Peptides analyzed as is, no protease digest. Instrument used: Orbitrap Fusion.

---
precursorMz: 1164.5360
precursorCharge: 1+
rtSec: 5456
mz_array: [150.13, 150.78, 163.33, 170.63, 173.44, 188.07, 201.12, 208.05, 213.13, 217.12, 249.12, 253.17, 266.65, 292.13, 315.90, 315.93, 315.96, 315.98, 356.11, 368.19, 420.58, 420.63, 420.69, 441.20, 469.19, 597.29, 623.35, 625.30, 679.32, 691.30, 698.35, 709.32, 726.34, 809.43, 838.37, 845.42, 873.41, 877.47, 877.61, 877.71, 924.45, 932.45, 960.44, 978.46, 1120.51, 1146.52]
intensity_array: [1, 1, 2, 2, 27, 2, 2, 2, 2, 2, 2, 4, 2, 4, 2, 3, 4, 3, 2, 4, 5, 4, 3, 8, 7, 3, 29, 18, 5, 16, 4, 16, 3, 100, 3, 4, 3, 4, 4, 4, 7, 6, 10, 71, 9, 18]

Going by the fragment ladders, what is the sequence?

The precursor at m/z 1164.5360 with charge 1+ has a neutral mass of 1163.529 Da.

Start at 19.018 (water plus a proton) and follow the y series from the C-terminus:
y2 292.13: +273.11 = a gap that could be S + W
y? 809.43: +517.30 = a gap that this step does not resolve
y? 924.45: +115.02 = D
Last y -> MH+ (whole peptide): 240.09 = a gap that could be C + H

In the b series, reading runs from the N-terminus and begins at a proton (1.007):
b? 356.11: +355.10 = a gap that this step does not resolve
b? 469.19: +113.08 = L/I
b? 625.30: +156.11 = R
b? 726.34: +101.04 = T
b? 873.41: +147.07 = F
b? 960.44: +87.03 = S
Spacing between the final b ion and MH+ minus water: 186.09 = W

Combined: {240.09}DLRTFSW. These steps give only the mass of each gap. L is written for L/I.

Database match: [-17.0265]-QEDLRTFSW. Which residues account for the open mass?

240.09 = [-17.0265]-QE (calculated 240.075)
Total: 1163.525 Da calculated, 1163.529 Da from the precursor.

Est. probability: 0.99
Peak labels: int TF 249.12; y2 292.13; b3 356.11; a4 441.20; b4 469.19; b5 625.30; y5-NH3 679.32; a6 698.35; b6-NH3 709.32; b6 726.34; y6 809.43; a7 845.42; b7 873.41; y7 924.45; a8 932.45; b8 960.44; parent-H2O 1146.52